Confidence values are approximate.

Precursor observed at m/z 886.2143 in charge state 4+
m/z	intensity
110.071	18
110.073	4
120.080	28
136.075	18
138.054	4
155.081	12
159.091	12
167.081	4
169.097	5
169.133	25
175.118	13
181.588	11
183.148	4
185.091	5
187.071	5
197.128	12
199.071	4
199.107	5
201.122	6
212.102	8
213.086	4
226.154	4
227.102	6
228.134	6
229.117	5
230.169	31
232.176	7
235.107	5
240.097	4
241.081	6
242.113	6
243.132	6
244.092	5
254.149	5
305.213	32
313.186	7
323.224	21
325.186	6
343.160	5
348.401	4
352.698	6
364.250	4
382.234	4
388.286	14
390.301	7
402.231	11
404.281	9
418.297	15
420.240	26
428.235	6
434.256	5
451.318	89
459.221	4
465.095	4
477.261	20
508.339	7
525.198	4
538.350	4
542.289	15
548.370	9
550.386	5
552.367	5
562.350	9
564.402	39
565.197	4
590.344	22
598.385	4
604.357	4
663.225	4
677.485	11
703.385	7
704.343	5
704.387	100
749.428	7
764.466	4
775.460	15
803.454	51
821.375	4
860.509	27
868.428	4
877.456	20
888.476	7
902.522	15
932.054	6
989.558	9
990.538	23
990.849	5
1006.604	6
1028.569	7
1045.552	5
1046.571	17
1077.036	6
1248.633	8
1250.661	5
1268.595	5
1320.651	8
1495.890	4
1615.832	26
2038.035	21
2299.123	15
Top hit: (+304.21)-N(+0.98)GINVVSGPVFDFDYDGRYDSLEILK(+304.21) (confident)
Precursor mass error: +0.2 ppm
Backbone bonds with an ion: 16 of 25
Species: Mus musculus
Assignments: immonium F at 120.080 | immonium Y at 136.075 | int GP at 155.081 | int PV-CO at 169.133 | int PV at 197.128 | int SL at 201.122 | int IN at 228.134 | int SGP at 242.113 | int LE at 243.132 | int GPV at 254.149 | cleaved tag at 305.213 | int NVV at 313.186 | b1 at 420.240 | y1 at 451.318 | int PVFD at 459.221 | b2 at 477.261 | int FDFD at 525.198 | a3 at 562.350 | y2 at 564.402 | b3 at 590.344 | y3 at 677.485 | b4 at 704.387 | y10++ at 749.428 | a5 at 775.460 | b5 at 803.454 | y12++ at 888.476 | b6 at 902.522 | b7 at 989.558 | b8-H2O at 1028.569 | b8 at 1046.571 | y15++ at 1077.036 | y18++ at 1248.633 | b20++ at 1268.595 | y20++ at 1320.651 | y14 at 2038.035

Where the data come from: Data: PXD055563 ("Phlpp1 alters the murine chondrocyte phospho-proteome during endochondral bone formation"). Species of origin: Mus musculus. Sample details: material: chondrocytes; extract: total protein (unenriched); fraction: 02. Peptides were produced with trypsin as the protease. Instrument: Orbitrap Fusion Lumos.